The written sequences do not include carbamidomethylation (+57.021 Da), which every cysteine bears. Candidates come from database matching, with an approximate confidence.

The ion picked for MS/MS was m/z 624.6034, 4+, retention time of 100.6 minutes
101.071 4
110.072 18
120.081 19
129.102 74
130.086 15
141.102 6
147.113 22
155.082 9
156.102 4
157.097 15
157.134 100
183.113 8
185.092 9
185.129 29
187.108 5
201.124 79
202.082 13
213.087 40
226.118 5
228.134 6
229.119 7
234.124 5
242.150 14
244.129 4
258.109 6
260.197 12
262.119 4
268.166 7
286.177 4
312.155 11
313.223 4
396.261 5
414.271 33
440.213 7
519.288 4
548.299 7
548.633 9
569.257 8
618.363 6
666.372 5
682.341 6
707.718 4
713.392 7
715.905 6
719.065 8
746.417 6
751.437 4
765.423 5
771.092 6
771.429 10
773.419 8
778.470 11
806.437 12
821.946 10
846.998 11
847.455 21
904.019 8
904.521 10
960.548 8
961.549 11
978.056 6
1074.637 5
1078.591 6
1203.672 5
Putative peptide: ALGVSNFNHFQIERLLNKPGLK
Chance of being right: 90%
Modified residues: none | Chemical formula: C114H183N33O30 | Calculated monoisotopic mass: 2494.3809 Da | Precursor error: +1.5 ppm | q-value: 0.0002 | Measured neutral mass: 2494.384 Da | Residues the ladder does not order: A1-L2, S5-F7, F10-K18, P19-G20
Ions assigned: a_2+ (157.13); y_1-H2O+ (129.10); y_4+ (414.27); b_2+ (185.13); y_1+ (147.11); immonium F (120.08); immonium H (110.07); y_1-NH3+ (130.09); b_3+ (242.15); y_2+ (260.20); y_13++ (778.47); y_14++ (847.00); y_20+++ isotope (771.43); y_15++ isotope (904.52); y_15++ (904.02); y_18+++ (719.07); internal PGL (268.17); y_20+++ (771.09); internal GVS-H2O (226.12); y_4-H2O+ (396.26); y_21-H2O++ (1203.67); immonium Q (101.07); internal GVS (244.13)

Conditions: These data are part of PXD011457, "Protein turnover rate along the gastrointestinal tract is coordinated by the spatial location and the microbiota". Taxonomy: Mus musculus. Recorded for this sample: fraction: SAX fraction pH 3. Proteolysis was carried out with trypsin. Fragmentation by HCD.